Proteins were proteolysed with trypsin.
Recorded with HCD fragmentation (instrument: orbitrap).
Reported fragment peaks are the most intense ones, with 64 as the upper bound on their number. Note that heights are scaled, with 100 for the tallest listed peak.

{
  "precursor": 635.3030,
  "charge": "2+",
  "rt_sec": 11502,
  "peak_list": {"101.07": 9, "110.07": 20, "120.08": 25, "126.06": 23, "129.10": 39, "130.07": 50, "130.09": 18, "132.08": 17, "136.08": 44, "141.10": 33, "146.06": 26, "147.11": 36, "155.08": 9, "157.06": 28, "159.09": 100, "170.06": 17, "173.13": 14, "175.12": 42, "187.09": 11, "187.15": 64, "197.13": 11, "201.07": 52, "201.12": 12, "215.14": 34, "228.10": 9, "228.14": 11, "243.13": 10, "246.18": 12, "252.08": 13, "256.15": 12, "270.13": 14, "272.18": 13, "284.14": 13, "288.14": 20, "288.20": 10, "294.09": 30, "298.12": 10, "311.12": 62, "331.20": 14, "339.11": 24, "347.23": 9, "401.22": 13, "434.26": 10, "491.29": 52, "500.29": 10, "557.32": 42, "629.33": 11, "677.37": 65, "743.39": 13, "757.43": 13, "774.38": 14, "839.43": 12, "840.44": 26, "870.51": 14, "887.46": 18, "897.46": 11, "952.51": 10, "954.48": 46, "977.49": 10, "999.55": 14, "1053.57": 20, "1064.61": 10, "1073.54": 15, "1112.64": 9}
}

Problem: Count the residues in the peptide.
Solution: It contains 11 residues.

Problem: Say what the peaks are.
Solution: 159.09 is immonium W, 175.12 is y1, 288.14 is a2, 298.12 is b2-H2O, 557.32 is y4, 743.39 is y6, 840.44 is y7, 897.46 is y8, 954.48 is y9

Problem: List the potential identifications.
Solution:
1. EWGGPGEPWVR, firm, 99%
Further peaks fit a co-eluting peptide: IWDSTDALELKEVPER (3+, m/z 634.33): 401.22 is y3, 500.29 is y4, 629.33 is y5, 757.43 is y6, 870.51 is y7, 999.55 is y8, 1112.64 is y9